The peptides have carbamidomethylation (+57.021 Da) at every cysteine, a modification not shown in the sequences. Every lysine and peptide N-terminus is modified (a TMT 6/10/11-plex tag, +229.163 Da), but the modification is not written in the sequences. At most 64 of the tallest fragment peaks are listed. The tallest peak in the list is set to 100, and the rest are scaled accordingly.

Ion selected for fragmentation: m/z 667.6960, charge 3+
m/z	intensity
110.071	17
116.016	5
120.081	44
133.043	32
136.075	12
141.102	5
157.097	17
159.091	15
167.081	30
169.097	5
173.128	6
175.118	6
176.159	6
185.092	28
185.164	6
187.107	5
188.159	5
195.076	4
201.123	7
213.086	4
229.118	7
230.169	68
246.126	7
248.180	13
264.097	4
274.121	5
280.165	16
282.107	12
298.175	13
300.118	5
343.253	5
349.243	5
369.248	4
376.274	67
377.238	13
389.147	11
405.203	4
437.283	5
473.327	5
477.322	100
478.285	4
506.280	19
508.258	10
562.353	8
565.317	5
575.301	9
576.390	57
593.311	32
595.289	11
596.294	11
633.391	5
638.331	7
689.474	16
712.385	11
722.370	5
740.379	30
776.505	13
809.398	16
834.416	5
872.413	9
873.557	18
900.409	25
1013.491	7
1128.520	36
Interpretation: FESFCLDPSLVTK
Probability correct: 99%
Modified residues: only the fixed ones
Elemental formula: C86[13C]8H147N17[15N]2O26S
Theoretical neutral mass: 2000.0694 Da
Precursor error: -1.6 ppm
Matched intensity: 80%
Cleavages seen: 12 of 12
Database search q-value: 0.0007
Organism: Mus musculus
Stretches of unproven order: none
Peaks accounted for:
110.071	17	n/a
116.016	5	n/a
120.081	44	imm F
133.043	32	imm C(cam)
136.075	12	n/a
141.102	5	n/a
157.097	17	internal PS-CO
159.091	15	n/a
167.081	30	internal PS-H2O
169.097	5	n/a
173.128	6	internal SL-CO
175.118	6	n/a
176.159	6	n/a
185.092	28	internal PS
185.164	6	n/a
187.107	5	n/a
188.159	5	n/a
195.076	4	n/a
201.123	7	internal SL
213.086	4	internal DP
229.118	7	internal LD
230.169	68	whole tag
246.126	7	internal CL-CO
248.180	13	n/a
264.097	4	n/a
274.121	5	internal CL
280.165	16	internal PSL-H2O
282.107	12	internal DPS-H2O
298.175	13	internal PSL
300.118	5	internal DPS
343.253	5	n/a
349.243	5	a1
369.248	4	n/a
376.274	67	y1
377.238	13	b1
389.147	11	internal CLD
405.203	4	n/a
437.283	5	y6++
473.327	5	n/a
477.322	100	y2
478.285	4	a2
506.280	19	b2
508.258	10	n/a
562.353	8	n/a
565.317	5	a3
575.301	9	b3-H2O
576.390	57	y3
593.311	32	b3
595.289	11	n/a
596.294	11	n/a
633.391	5	n/a
638.331	7	n/a
689.474	16	y4
712.385	11	a4
722.370	5	b4-H2O
740.379	30	b4
776.505	13	y5
809.398	16	n/a
834.416	5	n/a
872.413	9	a5
873.557	18	y6
900.409	25	b5
1013.491	7	b6
1128.520	36	b7

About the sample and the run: Source organism: Mus musculus. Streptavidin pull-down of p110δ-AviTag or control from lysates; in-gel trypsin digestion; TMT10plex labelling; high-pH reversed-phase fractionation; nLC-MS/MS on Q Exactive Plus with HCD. Recorded for this sample: material: CD4+ T cell blasts; extract: streptavidin affinity purification; mixed: p110δ-AviTag vs control pull-down, unstimulated vs TCR-stimulated. Protein cleavage by trypsin. MS/MS on Q Exactive Plus, fragmentation by HCD.